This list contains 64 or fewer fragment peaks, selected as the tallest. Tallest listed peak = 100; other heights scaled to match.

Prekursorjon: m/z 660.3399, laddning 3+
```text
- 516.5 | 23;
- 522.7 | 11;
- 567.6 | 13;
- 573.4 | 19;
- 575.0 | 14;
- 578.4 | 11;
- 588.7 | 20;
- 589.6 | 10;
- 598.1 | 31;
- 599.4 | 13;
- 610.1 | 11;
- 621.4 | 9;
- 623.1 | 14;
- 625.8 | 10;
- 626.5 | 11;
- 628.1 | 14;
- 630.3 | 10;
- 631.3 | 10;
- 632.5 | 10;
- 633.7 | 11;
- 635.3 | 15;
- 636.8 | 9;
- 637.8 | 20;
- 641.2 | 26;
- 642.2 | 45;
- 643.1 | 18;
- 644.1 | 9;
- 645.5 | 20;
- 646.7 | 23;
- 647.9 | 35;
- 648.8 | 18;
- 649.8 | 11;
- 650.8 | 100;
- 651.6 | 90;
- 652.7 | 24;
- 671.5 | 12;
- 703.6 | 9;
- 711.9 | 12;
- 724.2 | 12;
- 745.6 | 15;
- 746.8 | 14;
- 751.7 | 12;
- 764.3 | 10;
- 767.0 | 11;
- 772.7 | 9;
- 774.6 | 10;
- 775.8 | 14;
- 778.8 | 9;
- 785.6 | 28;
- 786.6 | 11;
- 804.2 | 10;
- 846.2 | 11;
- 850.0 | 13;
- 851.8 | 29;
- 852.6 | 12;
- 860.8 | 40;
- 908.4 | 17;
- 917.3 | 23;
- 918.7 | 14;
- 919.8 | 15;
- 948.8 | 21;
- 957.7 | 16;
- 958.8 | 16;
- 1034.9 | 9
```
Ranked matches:
- RQQEFGGDLYNNPSIIK, probability 90%
PTMs: none
Monoisotopic mass: 1977.9908 Da
Precursor mass error: +3.5 ppm
Matched intensity: 10%
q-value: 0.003
Precursor neutral mass: 1977.998 Da
Stretches of unproven order: R1-L9, P13-I15, I16-K17
Fragment ions:
```text
- 516.5 | 23 <b9(2+)>;
- 522.7 | 11 <?>;
- 567.6 | 13 <?>;
- 573.4 | 19 <?>;
- 575.0 | 14 <?>;
- 578.4 | 11 <?>;
- 588.7 | 20 <?>;
- 589.6 | 10 <?>;
- 598.1 | 31 <b10(2+)>;
- 599.4 | 13 <?>;
- 610.1 | 11 <?>;
- 621.4 | 9 <?>;
- 623.1 | 14 <?>;
- 625.8 | 10 <?>;
- 626.5 | 11 <?>;
- 628.1 | 14 <?>;
- 630.3 | 10 <?>;
- 631.3 | 10 <?>;
- 632.5 | 10 <?>;
- 633.7 | 11 <?>;
- 635.3 | 15 <?>;
- 636.8 | 9 <?>;
- 637.8 | 20 <?>;
- 641.2 | 26 <?>;
- 642.2 | 45 <?>;
- 643.1 | 18 <?>;
- 644.1 | 9 <?>;
- 645.5 | 20 <?>;
- 646.7 | 23 <?>;
- 647.9 | 35 <?>;
- 648.8 | 18 <?>;
- 649.8 | 11 <?>;
- 650.8 | 100 <?>;
- 651.6 | 90 <?>;
- 652.7 | 24 <?>;
- 671.5 | 12 <y6>;
- 703.6 | 9 <?>;
- 711.9 | 12 <b12(2+)>;
- 724.2 | 12 <?>;
- 745.6 | 15 <?>;
- 746.8 | 14 <?>;
- 751.7 | 12 <?>;
- 764.3 | 10 <?>;
- 767.0 | 11 <?>;
- 772.7 | 9 <?>;
- 774.6 | 10 <?>;
- 775.8 | 14 <?>;
- 778.8 | 9 <?>;
- 785.6 | 28 <?>;
- 786.6 | 11 <?>;
- 804.2 | 10 <?>;
- 846.2 | 11 <?>;
- 850.0 | 13 <?>;
- 851.8 | 29 <?>;
- 852.6 | 12 <?>;
- 860.8 | 40 <b15(2+)>;
- 908.4 | 17 <?>;
- 917.3 | 23 <?>;
- 918.7 | 14 <?>;
- 919.8 | 15 <?>;
- 948.8 | 21 <?>;
- 957.7 | 16 <?>;
- 958.8 | 16 <?>;
- 1034.9 | 9 <?>
```

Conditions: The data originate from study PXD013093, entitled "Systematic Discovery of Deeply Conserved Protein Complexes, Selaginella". The material is from Selaginella moellendorffii. Co-fractionation mass spectrometry of a native protein extract from the spike moss Selaginella moellendorffii to discover conserved protein complexes. One extract from green tissue was separated by size exclusion chromatography and by a triple-column ion exchange series, and each fraction was analysed by LC-MS/MS. Experimental condition: run type: fraction series; material: green tissue; extract: native protein extract, size exclusion chromatography; fraction: SEC fraction 04. The protease used was trypsin. The experiment used Orbitrap Fusion Lumos as its mass spectrometer. Fragment masses are of low resolution, good to about 0.5 m/z.